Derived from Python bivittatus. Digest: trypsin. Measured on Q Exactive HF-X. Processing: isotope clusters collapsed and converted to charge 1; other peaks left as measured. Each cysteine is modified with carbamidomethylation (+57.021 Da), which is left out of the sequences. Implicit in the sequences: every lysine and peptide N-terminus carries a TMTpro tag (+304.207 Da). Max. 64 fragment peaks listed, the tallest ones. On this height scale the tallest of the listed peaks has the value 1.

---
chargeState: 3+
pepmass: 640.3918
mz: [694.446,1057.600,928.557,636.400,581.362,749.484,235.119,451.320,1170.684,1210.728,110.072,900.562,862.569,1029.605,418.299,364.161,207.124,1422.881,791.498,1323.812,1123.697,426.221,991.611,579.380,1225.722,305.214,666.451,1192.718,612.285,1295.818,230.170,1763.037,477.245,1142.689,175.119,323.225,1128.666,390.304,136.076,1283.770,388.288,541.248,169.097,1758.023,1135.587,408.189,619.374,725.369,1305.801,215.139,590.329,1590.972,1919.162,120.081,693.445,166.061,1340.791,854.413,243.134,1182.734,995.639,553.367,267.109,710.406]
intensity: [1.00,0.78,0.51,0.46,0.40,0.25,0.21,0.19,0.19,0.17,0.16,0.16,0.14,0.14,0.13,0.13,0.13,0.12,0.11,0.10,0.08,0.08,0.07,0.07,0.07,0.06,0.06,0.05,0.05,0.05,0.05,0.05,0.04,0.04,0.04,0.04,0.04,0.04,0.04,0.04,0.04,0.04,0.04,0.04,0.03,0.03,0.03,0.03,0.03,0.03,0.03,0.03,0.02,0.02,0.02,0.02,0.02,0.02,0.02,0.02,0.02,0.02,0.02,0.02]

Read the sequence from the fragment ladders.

Precursor m/z 640.3918 at 3+ works out to 1918.154 Da neutral mass.

y series, C-terminal residue first, counted from water plus a proton (19.018):
y1 451.320: +432.302 = K(+304.21)
y2 579.380: +128.060 = Q
y3 636.400: +57.020 = G
y4 749.484: +113.084 = L/I
y5 862.569: +113.085 = L/I
y6 991.611: +129.042 = E
y7 1128.666: +137.055 = H
y8 1225.722: +97.056 = P
Last y -> MH+ (whole peptide): 693.44 = unidentified residues

Here is the b series, read from the N-terminus and starting from a proton (1.007):
b1 418.299: +417.292 = L/I with the terminal +304.21
b2 581.362: +163.063 = Y
b3 694.446: +113.084 = L/I
b4 791.498: +97.052 = P
b5 928.557: +137.059 = H
b6 1057.600: +129.043 = E
b7 1170.684: +113.084 = L/I
b8 1283.770: +113.086 = L/I
b9 1340.791: +57.021 = G
Last b ion to MH+ minus water: 560.36 = possibly K(+304.21) + Q (order not shown)

The peptide comes out as LYLPHELLGQK, calculated mass 1918.154 Da. The ladders do not distinguish L from I.

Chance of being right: 99%
Peak labels:
| m/z | ion |
|---|---|
| 110.072 | imm. H |
| 136.076 | imm. Y |
| 207.124 | internal PH-28 |
| 215.139 | internal EL-28 |
| 235.119 | internal PH |
| 243.134 | internal EL |
| 267.109 | internal HE |
| 305.214 | cleaved tag |
| 364.161 | internal PHE |
| 390.304 | a1 |
| 418.299 | b1 |
| 451.320 | y1 |
| 477.245 | internal LPHE |
| 553.367 | a2 |
| 579.380 | y2 |
| 581.362 | b2 |
| 590.329 | internal PHELL |
| 619.374 | y3-17 |
| 636.400 | y3 |
| 666.451 | a3 |
| 694.446 | b3 |
| 749.484 | y4 |
| 791.498 | b4 |
| 862.569 | y5 |
| 900.562 | a5 |
| 928.557 | b5 |
| 991.611 | y6 |
| 1029.605 | a6 |
| 1057.600 | b6 |
| 1128.666 | y7 |
| 1142.689 | a7 |
| 1170.684 | b7 |
| 1225.722 | y8 |
| 1283.770 | b8 |
| 1340.791 | b9 |
| 1919.162 | p |